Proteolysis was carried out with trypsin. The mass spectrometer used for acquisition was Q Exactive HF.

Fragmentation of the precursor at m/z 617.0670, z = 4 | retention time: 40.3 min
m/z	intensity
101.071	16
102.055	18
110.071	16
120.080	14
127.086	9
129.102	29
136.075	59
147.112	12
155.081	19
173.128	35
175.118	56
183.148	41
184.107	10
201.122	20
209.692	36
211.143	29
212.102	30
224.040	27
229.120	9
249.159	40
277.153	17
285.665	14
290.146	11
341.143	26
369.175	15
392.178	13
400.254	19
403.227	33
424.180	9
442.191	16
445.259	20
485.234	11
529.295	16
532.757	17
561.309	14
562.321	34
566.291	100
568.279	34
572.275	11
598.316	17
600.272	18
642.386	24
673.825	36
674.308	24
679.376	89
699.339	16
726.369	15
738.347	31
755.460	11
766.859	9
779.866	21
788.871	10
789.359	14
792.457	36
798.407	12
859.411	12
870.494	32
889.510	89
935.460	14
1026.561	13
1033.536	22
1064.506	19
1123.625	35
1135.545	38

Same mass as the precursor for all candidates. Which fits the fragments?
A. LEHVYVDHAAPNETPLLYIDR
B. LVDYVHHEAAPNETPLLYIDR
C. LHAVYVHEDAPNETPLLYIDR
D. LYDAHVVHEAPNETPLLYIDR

LYDAHVVHEAPNETPLLYIDR, choice D.

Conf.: secure
What each peak is: 102.055 E immonium | 110.071 H immonium | 136.075 Y immonium | 175.118 y1+ | 183.148 internal PL-CO | 184.107 internal PN-CO | 211.143 internal PL | 212.102 internal PN | 249.159 a2+ | 277.153 b2+ | 290.146 y2+ | 341.143 internal PNE | 392.178 b3+ | 403.227 y3+ | 442.191 internal PNET | 445.259 y7++ | 532.757 b9++ | 566.291 y4+ | 568.279 b10++ | 600.272 b5+ | 673.825 b12++ | 679.376 y5+ | 699.339 b6+ | 738.347 b13++ | 779.866 b14-H2O++ | 788.871 b14++ | 792.457 y6+ | 798.407 b7+ | 889.510 y7+ | 935.460 b8+ | 1064.506 b9+ | 1135.545 b10+